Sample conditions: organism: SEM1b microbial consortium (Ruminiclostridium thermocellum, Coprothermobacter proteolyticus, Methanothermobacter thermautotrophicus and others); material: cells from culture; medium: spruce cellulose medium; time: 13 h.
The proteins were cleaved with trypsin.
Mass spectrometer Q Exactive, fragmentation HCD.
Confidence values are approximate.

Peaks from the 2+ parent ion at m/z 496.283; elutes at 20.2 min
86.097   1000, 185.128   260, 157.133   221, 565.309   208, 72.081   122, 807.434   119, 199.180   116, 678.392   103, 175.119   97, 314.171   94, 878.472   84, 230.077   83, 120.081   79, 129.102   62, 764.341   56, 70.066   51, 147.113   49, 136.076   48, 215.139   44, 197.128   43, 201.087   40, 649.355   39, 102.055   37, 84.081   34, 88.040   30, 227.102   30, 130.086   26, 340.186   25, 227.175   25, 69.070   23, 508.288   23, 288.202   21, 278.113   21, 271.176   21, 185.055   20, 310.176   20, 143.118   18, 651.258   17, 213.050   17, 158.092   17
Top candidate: IAEIGGYIR (almost certain, 99%)
Mods: none
Calculated monoisotopic mass: 990.5498 Da
Backbone bonds with an ion: 7 of 8
Protein: K(+)-insensitive pyrophosphate-energized proton pump (hppA, A3DFC7)
Species: Acetivibrio thermocellus
Measured neutral mass: 990.551 Da
Fragment assignments: 175.119 [y1+], 288.202 [y2+], 508.288 [y4+], 565.309 [y5+], 678.392 [y6+], 807.434 [y7+], 878.472 [y8+], 185.128 [b2+], 314.171 [b3+], 158.092 [y1-NH3+], 271.176 [y2-NH3+], 157.133 [a2+], 201.087 [int. AE], 278.113 [int. GGY], 86.097 [imm. L/I], 102.055 [imm. E], 136.076 [imm. Y]